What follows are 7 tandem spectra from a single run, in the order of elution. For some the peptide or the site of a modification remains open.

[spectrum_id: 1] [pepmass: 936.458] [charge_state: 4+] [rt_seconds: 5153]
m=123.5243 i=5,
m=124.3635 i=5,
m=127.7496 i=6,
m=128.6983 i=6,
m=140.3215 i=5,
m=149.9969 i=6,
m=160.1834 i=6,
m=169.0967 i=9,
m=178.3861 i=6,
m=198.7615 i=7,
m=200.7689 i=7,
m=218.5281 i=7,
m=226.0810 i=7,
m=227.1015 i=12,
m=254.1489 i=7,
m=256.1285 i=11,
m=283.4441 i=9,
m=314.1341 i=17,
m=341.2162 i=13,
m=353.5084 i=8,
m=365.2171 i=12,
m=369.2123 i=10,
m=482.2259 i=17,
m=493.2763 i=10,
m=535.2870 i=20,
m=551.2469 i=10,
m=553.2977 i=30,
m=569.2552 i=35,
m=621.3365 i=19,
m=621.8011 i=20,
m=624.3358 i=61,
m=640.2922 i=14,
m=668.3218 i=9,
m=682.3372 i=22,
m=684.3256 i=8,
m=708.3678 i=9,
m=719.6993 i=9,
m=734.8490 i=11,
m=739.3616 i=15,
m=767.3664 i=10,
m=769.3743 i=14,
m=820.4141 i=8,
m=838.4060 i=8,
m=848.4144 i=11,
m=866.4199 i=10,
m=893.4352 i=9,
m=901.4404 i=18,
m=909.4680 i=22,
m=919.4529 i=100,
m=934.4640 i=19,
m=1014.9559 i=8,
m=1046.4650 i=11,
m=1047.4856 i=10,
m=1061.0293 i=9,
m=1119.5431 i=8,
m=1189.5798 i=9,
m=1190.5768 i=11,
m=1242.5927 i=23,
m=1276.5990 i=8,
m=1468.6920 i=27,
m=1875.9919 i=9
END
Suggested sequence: no confident match

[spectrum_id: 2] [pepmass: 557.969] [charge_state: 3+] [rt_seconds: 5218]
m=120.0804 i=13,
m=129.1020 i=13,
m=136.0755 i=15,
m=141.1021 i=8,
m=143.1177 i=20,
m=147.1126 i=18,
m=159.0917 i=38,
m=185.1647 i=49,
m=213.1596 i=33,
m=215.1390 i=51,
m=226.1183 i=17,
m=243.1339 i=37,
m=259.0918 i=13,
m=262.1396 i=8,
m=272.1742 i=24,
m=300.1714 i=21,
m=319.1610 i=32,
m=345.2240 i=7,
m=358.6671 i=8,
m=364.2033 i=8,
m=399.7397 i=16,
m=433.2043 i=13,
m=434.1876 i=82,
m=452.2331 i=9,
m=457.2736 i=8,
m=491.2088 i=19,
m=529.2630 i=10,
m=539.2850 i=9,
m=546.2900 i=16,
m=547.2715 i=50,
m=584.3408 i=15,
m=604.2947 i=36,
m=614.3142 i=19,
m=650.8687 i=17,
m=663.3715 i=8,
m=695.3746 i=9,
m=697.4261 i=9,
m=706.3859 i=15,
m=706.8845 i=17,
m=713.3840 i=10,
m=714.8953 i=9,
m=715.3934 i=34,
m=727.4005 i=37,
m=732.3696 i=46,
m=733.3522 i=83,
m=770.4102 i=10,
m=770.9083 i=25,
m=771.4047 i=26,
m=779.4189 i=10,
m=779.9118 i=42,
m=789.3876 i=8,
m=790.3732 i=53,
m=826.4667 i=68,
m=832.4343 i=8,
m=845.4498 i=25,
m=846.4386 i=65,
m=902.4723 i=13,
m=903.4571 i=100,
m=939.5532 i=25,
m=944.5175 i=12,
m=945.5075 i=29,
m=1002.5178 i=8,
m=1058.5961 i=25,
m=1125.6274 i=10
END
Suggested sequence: IEEGK(+58.01)LVIWINGDK
Chance of being right: 0.65
Alternatives: anything else 0.35
Annotated peaks: y1-H2O = 129.1020; y1 = 147.1126; imm(W) = 159.0917; a2 = 215.1390; b2 = 243.1339; y2 = 262.1396; y3 = 319.1610; y4 = 433.2043; y5-NH3 = 529.2630; y5 = 546.2900; y11²⁺ = 650.8687; y12-H2O²⁺ = 706.3859; y12-NH3²⁺ = 706.8845; y12²⁺ = 715.3934; y6 = 732.3696; y13-H2O²⁺ = 770.9083; y13-NH3²⁺ = 771.4047; y13²⁺ = 779.9118; y7 = 845.4498; y8 = 944.5175

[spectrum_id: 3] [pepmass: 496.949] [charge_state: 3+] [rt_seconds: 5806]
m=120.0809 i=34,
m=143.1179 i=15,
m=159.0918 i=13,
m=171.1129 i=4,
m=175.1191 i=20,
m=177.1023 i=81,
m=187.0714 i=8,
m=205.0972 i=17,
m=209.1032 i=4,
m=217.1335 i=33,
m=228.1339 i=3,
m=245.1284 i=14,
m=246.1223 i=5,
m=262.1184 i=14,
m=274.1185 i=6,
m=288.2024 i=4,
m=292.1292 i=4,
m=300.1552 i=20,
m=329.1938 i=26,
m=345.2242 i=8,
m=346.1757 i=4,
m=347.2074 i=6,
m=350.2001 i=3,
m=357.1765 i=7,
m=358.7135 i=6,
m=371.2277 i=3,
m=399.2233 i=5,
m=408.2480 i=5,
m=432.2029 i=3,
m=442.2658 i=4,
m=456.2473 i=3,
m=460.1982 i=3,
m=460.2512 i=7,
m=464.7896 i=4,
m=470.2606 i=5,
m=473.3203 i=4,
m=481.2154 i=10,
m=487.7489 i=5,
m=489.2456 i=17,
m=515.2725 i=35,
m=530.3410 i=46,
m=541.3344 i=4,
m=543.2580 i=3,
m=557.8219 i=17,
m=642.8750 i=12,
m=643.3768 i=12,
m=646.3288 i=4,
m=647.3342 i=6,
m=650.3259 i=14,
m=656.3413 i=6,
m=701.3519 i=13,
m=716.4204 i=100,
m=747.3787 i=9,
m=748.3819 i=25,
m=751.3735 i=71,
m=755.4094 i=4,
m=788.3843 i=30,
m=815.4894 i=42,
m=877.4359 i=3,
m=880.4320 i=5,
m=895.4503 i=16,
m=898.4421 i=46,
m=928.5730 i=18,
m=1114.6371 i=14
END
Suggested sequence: GFGIGELVWGK(+57.02)LR
Chance of being right: 0.70
Alternatives: anything else 0.30
Annotated peaks: imm(F) = 120.0809; internal GI-CO = 143.1179; imm(W) = 159.0918; internal GI = 171.1129; y1 = 175.1191; a2 = 177.1023; internal GE = 187.0714; b2 = 205.0972; internal GIG = 228.1339; b3 = 262.1184; y2 = 288.2024; internal IGE = 300.1552; y5-NH3²⁺ = 350.2001; internal GIGE = 357.1765; y5²⁺ = 358.7135; internal GELV = 399.2233; y6²⁺ = 408.2480; y7²⁺ = 464.7896; y3 = 473.3203; y4 = 530.3410; b6-H2O = 543.2580; y9²⁺ = 557.8219; y11²⁺ = 642.8750; y11²⁺ iso1 = 643.3768; b7-H2O = 656.3413; y5 = 716.4204; b8-H2O = 755.4094; y6 = 815.4894; y7 = 928.5730; y9 = 1114.6371

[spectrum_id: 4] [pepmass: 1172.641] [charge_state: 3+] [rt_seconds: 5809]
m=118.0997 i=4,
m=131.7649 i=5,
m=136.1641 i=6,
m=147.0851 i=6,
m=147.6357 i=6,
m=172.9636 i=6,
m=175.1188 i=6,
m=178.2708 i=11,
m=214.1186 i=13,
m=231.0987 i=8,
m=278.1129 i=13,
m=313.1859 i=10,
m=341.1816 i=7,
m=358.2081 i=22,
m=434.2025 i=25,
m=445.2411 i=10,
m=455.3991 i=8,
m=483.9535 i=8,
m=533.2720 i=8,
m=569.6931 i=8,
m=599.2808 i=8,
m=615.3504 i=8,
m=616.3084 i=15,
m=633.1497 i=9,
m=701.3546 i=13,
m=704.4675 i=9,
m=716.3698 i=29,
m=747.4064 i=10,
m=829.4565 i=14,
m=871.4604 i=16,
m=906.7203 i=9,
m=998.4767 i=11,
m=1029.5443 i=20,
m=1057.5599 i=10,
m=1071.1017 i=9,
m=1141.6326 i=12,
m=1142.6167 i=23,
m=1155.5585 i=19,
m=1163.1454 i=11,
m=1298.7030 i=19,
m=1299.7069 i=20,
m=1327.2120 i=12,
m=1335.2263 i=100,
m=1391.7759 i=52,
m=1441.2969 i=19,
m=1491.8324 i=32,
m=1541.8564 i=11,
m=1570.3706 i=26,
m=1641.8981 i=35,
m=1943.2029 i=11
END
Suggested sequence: VNYGVTVLPTFKGQPSK(+58.01)PFVGVLSAGINAASPNK
Chance of being right: 0.20
Alternatives: VNYGVTVLPTFK(+58.01)GQPSKPFVGVLSAGINAASPNK 0.20; anything else 0.60
The doubt is over which residue is modified.
Annotated peaks (top candidate): b2 = 214.1186; internal NY = 278.1129; y3-NH3 = 341.1816; y3 = 358.2081; b4 = 434.2025; y4 = 445.2411; b5 = 533.2720; b6-H2O = 616.3084; y7 = 701.3546; b7-NH3 = 716.3698; b8-NH3 = 829.4565; y9 = 871.4604; y11 = 1029.5443; y12 = 1142.6167; y23²⁺ = 1163.1454; y14 = 1298.7030; y14 iso1 = 1299.7069; y26-NH3²⁺ = 1327.2120; b29-H2O²⁺ = 1491.8324; y30²⁺ = 1541.8564; y31²⁺ = 1570.3706; y17 = 1641.8981

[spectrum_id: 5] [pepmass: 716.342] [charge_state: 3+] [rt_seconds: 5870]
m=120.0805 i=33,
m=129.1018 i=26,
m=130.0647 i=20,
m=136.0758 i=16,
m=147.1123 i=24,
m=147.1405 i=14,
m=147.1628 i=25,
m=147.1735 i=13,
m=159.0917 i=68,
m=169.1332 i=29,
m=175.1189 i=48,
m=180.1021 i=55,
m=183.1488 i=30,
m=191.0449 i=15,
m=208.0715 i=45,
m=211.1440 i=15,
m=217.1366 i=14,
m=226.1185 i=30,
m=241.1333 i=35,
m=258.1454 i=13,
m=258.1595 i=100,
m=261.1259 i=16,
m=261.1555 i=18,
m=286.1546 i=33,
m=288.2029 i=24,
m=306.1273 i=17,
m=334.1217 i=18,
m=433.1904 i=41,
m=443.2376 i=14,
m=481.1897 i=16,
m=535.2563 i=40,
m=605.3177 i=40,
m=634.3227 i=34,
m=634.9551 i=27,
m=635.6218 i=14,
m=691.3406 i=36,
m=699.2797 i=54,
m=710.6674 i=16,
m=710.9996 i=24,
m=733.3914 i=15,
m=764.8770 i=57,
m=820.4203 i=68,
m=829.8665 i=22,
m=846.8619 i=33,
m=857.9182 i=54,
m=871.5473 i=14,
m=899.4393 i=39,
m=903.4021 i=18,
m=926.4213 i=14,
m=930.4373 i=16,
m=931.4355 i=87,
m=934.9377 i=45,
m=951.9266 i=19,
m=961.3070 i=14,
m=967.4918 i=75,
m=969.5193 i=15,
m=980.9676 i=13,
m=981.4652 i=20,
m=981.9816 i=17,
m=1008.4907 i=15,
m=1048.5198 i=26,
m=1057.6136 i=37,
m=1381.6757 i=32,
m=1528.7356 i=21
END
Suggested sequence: WVM(+15.99)WFGDGK(+57.02)FSVVC(+57.02)VEK
Chance of being right: 0.70
Alternatives: anything else 0.30
Annotated peaks: imm(F) = 120.0805; y1-H2O = 129.1018; y1 = 147.1123; imm(W) = 159.0917; y2-H2O = 258.1454; a2 = 258.1595; b2 = 286.1546; internal M(+15.99)W-CO = 306.1273; internal M(+15.99)W = 334.1217; b3 = 433.1904; internal M(+15.99)WF = 481.1897; y4 = 535.2563; y10²⁺ = 605.3177; y5 = 634.3227; y12²⁺ = 691.3406; precursor-NH3³⁺ = 710.6674; precursor-NH3³⁺ iso1 = 710.9996; y6 = 733.3914; y13²⁺ = 764.8770; y7 = 820.4203; y14²⁺ = 857.9182; y15-CH4SO²⁺ = 899.4393; y15²⁺ = 931.4355; y8 = 967.4918; y16²⁺ = 980.9676; y16²⁺ iso1 = 981.4652; y12 = 1381.6757; y13 = 1528.7356

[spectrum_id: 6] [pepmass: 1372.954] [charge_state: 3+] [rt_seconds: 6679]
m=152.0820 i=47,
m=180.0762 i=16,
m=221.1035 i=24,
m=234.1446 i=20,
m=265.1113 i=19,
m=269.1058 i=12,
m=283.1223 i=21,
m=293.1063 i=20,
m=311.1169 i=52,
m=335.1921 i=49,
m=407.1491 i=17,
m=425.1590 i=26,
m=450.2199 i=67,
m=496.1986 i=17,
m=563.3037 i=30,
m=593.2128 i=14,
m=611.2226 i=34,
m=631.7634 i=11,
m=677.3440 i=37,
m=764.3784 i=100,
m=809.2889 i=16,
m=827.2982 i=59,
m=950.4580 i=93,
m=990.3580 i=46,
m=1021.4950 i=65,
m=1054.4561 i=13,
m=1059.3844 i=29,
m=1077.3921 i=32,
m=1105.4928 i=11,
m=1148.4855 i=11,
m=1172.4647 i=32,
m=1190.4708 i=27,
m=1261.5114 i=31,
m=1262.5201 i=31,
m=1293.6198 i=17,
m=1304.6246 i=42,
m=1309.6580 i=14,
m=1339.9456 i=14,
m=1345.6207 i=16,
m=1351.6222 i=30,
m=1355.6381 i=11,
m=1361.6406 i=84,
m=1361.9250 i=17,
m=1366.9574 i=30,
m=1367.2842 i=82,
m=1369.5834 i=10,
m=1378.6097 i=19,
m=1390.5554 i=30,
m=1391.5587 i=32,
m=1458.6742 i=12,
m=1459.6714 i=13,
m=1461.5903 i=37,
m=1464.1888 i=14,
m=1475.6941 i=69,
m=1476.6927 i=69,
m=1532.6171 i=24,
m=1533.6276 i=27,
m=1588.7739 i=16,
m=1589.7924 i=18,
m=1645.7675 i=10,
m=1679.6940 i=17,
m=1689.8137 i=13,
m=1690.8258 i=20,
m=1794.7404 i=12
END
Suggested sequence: not identified

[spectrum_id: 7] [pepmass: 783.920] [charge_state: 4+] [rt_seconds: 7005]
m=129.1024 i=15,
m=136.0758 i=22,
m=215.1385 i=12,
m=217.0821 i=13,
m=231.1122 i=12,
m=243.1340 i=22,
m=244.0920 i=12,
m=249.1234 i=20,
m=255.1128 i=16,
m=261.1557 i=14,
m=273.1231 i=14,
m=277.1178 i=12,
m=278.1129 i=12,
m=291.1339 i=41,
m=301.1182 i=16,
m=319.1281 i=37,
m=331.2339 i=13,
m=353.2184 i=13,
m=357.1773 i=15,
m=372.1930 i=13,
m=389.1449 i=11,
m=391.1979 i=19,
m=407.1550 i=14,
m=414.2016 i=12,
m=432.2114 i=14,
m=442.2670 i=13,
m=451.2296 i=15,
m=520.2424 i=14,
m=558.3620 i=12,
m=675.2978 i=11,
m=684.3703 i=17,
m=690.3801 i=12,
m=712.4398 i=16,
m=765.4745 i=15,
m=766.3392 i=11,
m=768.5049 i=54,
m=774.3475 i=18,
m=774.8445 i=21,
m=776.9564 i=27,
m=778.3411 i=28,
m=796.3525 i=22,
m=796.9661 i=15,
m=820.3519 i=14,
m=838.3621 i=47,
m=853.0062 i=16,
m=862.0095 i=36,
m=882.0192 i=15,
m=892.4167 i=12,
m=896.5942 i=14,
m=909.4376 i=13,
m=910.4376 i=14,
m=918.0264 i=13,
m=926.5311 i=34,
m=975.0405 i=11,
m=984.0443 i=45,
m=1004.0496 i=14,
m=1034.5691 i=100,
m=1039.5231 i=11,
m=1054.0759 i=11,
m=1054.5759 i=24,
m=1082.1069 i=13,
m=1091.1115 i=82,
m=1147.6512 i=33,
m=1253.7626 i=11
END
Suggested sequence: (+42.01)-EFLENYLLTDEGLEAVNKDKPLGAVALK selected as M+1
Chance of being right: 0.99
Annotated peaks: y1-H2O = 129.1024; imm(Y) = 136.0758; internal LT = 215.1385; internal TD = 217.0821; internal LE = 243.1340; internal EN = 244.0920; internal NY = 278.1129; a2 = 291.1339; b2-H2O = 301.1182; b2 = 319.1281; y3 = 331.2339; internal LEN = 357.1773; internal ENY-H2O = 389.1449; internal NYL = 391.1979; internal ENY = 407.1550; b3-H2O = 414.2016; b3 = 432.2114; internal LENY = 520.2424; y6 = 558.3620; b5 = 675.2978; y14²⁺ = 712.4398; y8 = 768.5049; y15²⁺ = 776.9564; b6-H2O = 820.3519; b6 = 838.3621; y17-H2O²⁺ = 853.0062; y17²⁺ = 862.0095; y9 = 896.5942; y18-NH3²⁺ = 918.0264; y18²⁺ = 926.5311; y19-H2O²⁺ = 975.0405; y19²⁺ = 984.0443; y20²⁺ = 1034.5691; y21-H2O²⁺ = 1082.1069; y21²⁺ = 1091.1115; y22²⁺ = 1147.6512; y12 = 1253.7626

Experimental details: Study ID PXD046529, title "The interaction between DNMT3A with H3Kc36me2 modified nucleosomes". The sample was prepared from Homo sapiens. DNMT3A1(1-427):H3Kc36me2 nucleosome complex cross-linked with EDC/sulfo-NHS, high-MW SDS-PAGE bands excised, trypsin digested, StageTip desalted; EASY-Spray 50 cm C18 nanoLC, Orbitrap Fusion Lumos, DDA, HCD, high/high acquisition. Experimental condition: material: recombinant DNMT3A1 (1-427) in complex with H3Kc36me2 nucleosomes; treatment: EDC/sulfo-NHS cross-linking; extract: gel bands above DNMT3A1 1-427, tryptic digest. The digest was prepared with trypsin. Tandem mass spectra were obtained on Orbitrap Fusion Lumos.